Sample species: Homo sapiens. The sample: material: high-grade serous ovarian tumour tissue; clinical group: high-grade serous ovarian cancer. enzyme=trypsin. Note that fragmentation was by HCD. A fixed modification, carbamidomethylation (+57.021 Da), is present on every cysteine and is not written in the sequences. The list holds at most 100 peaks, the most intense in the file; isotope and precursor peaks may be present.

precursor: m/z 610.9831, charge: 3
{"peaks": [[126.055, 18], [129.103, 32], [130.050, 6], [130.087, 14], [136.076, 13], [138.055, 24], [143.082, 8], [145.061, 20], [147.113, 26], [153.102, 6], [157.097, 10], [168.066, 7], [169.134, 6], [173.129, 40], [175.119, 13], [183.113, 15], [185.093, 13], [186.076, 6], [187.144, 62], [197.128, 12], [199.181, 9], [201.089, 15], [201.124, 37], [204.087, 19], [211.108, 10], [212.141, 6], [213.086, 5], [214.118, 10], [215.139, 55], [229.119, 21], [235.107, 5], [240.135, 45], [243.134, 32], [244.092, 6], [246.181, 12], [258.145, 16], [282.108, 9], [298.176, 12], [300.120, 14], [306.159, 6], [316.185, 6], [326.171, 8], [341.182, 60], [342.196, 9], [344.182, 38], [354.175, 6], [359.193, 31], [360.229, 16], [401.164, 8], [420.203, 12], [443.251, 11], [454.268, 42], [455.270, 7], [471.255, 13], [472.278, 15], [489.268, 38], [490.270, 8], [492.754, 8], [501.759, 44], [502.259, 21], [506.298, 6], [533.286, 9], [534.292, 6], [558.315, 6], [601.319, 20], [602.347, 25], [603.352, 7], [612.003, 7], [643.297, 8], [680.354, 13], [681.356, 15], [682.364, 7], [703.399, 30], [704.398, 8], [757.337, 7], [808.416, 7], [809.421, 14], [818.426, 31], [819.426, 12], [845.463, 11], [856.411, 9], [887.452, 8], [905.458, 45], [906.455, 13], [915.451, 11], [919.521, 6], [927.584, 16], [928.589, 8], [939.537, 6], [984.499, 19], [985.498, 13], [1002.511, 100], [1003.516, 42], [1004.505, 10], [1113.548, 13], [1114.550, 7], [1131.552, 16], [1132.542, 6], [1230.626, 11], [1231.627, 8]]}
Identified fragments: y1 +K (147.11) | y2 +V (246.18) | y4 +EN (489.27) | y5 +I (602.35) | y6 +T (703.40) | y7 +D (818.43) | y8 +S (905.46) | y9 +P (1002.51) | y9²⁺ (501.76) | y10 +E (1131.55) | y11 +V (1230.63) | b1 +(carb)-T (145.06) | b2 +I (258.15) | b3 +T (359.19) | b4 +L (472.28) | b5 +E (601.32) | y1-H2O (129.10) | y1-NH3 (130.09) | y4-H2O (471.26) | y8-H2O (887.45) | y9-H2O (984.50) | y9-H2O²⁺ (492.75) | y10-H2O (1113.55) | b2-H2O (240.14) | b3-H2O (341.18) | b4-H2O (454.27) | internal-PS-CO (157.10) | internal-PS (185.09) | internal-IT-CO (187.14) | internal-IT-H2O (197.13) | internal-EV-CO (201.12) | internal-EV-H2O (211.11) | internal-NV (214.12) | internal-IT (215.14) | internal-EV (229.12) | internal-LE (243.13) | internal-EN (244.09) | internal-PSD-H2O (282.11) | internal-PSD (300.12) | internal-VEP (326.17) | internal-TLE (344.18) | internal-PSDT (401.16) | internal-TLEV (443.25) | internal-PSDTIE (643.30) | b4-H2O+i (455.27) | y4+i (490.27) | y9²⁺+i (502.26) | y5+i (603.35) | y6+i (704.40) | y7+i (819.43) | y8+i (906.46) | y9-H2O+i (985.50) | y9+i (1003.52) | y10-H2O+i (1114.55) | y11+i (1231.63)
Potential peptides:
- (carb)-TITLEVEPSDTIENVK | 0.99
Modifications: carbamylation on the N-terminus
Calculated monoisotopic mass: 1829.9258 Da
Bonds covered: 14 of 15